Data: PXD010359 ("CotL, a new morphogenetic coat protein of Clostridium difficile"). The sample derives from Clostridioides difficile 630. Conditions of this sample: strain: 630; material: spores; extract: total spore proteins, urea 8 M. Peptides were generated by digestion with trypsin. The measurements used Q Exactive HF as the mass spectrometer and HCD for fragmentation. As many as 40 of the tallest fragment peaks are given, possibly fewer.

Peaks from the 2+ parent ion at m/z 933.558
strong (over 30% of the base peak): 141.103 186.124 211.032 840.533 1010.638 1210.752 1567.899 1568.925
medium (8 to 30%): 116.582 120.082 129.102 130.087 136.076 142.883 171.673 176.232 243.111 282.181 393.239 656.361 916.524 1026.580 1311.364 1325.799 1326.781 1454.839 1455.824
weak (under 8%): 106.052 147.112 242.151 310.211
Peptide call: K(+57.02)LLEDSLGIPVILTAAR [0.30] or (+57.02)-KLLEDSLGIPVILTAAR [0.10]
These differ only in where the modification sits.
Observed mass: 1865.101 Da
Peak labels under the best match: {"840.53": "y8", "1010.64": "y10", "1210.75": "y12", "1325.80": "y13", "1454.84": "y14", "1567.90": "y15", "656.36": "b5", "1026.58": "b9", "282.18": "b2-17", "310.21": "IPV internal"}